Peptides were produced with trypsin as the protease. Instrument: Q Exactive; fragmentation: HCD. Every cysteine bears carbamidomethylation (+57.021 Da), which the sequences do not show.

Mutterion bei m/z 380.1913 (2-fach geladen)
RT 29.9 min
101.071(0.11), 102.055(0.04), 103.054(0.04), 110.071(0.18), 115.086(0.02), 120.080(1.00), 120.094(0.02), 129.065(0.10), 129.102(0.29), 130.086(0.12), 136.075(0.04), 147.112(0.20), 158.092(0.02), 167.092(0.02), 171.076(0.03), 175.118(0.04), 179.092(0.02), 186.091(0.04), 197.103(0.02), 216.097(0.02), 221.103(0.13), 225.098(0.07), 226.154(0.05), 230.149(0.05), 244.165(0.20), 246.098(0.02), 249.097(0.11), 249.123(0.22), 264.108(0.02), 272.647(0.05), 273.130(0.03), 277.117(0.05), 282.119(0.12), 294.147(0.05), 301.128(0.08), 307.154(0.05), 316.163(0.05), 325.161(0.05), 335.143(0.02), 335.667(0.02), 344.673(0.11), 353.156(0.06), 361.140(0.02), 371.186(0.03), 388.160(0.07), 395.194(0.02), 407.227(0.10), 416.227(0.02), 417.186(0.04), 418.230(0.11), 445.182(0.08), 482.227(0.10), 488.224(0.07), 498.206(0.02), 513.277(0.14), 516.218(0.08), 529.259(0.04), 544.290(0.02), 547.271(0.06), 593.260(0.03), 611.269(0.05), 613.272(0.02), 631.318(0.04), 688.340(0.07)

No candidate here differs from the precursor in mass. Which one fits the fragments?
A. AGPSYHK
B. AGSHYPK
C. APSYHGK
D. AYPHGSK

Pick B, AGSHYPK.

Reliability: 0.99
Peak identities: y1-H2O 129.102; y1 147.112; y2 244.165; imm H 110.071; y1-NH3 130.086; int(GSH) 282.119; y6++ 344.673; a2 101.071; y3 407.227; b2 129.065; b5 516.218; int(GSHY) 445.182; y6 688.340; int(SHY) 388.160; a5 488.224; b4 353.156; y4++ 272.647; y2-H2O 226.154; y5++ 316.163; a4 325.161; y5-H2O++ 307.154; y5 631.318; imm Y 136.075; precursor-H2O++ 371.186; int(GSH-H2O) 264.108; y6-H2O++ 335.667; b4-H2O 335.143; y4 544.290; b5-H2O 498.206; b6 613.272; b3 216.097